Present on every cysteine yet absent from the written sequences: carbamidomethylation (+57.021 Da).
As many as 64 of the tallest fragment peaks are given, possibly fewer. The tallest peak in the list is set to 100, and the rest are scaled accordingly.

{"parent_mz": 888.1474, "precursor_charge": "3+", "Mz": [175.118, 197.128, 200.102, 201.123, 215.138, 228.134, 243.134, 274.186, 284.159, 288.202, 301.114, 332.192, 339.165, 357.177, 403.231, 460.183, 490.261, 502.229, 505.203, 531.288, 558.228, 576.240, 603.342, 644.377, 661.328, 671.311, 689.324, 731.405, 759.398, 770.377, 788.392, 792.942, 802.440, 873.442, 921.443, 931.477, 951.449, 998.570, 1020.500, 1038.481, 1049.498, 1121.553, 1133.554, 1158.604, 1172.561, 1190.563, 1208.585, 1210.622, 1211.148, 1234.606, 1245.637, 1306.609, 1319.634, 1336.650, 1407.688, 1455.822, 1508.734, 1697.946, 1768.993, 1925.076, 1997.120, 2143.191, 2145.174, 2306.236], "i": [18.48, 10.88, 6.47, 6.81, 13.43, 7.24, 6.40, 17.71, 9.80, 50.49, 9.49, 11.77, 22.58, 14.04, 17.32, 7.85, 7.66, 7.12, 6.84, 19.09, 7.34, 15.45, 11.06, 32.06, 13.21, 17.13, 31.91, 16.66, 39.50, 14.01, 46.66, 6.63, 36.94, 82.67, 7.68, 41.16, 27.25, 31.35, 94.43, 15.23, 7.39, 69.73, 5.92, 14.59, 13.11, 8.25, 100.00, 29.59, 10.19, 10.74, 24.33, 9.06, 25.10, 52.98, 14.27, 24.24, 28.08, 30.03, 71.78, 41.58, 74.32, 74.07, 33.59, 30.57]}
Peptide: ELNYFAK[+27.9949]ALESPERPFLAILGGAK, 0.40 or something unlisted, 0.60
Measured neutral mass: 2661.420 Da
Fragment matches: 201.123 y2-NH3 | 215.138 a2 | 228.134 internal LGG | 243.134 b2 | 332.192 y4 | 339.165 b3-H2O | 357.177 b3 | 502.229 b4-H2O | 792.942 y15^2+ | 998.570 y19^2+ | 1190.563 b10-NH3 | 1455.822 y14 | 1697.946 y16 | 1768.993 y17 | 1925.076 y18 | 2143.191 y20 | 2306.236 y21

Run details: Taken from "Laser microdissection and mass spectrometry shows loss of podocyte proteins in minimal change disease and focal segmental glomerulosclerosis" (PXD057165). The sample material stems from Homo sapiens. Experimental condition: material: kidney glomeruli (laser-microdissected, FFPE biopsy); clinical group: membranous nephropathy. The proteins had been digested by trypsin. Spectra from Q Exactive.